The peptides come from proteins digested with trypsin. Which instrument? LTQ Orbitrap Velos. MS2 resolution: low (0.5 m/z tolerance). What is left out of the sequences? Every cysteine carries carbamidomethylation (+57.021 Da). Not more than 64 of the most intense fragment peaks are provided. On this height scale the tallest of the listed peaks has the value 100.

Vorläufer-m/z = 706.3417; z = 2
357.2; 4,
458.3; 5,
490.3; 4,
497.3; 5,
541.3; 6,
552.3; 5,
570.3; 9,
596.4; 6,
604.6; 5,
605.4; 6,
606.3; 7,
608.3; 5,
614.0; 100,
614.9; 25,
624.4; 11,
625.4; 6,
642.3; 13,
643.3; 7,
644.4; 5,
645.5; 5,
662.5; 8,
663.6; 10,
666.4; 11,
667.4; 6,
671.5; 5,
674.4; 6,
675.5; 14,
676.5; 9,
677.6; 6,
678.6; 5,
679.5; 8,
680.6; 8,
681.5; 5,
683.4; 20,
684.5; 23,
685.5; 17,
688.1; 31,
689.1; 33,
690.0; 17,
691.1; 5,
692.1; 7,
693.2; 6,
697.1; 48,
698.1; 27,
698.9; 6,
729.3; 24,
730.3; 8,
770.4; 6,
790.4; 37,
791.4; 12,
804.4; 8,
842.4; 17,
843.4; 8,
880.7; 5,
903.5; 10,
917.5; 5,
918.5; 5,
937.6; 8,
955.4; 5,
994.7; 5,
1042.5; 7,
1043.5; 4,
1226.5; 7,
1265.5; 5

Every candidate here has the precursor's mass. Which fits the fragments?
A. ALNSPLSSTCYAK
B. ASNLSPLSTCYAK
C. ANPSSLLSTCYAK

C, i.e. ANPSSLLSTCYAK. The b and y ions that match come to 8 for A, 8 for B and 12 for C.

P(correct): 0.99
Fragment ions: [(541.3, "y4"), (552.3, "b6-H2O"), (570.3, "b6"), (614.0, "y11²⁺"), (624.4, "y5-H2O"), (625.4, "y5-H2O isotope"), (642.3, "y5"), (643.3, "y5 isotope"), (666.4, "b7-NH3"), (667.4, "b7-NH3 isotope"), (683.4, "b7"), (697.1, "p-H2O²⁺"), (729.3, "y6"), (730.3, "y6 isotope"), (770.4, "b8"), (842.4, "y7"), (843.4, "y7 isotope"), (955.4, "y8"), (1042.5, "y9"), (1043.5, "y9 isotope"), (1265.5, "b12")]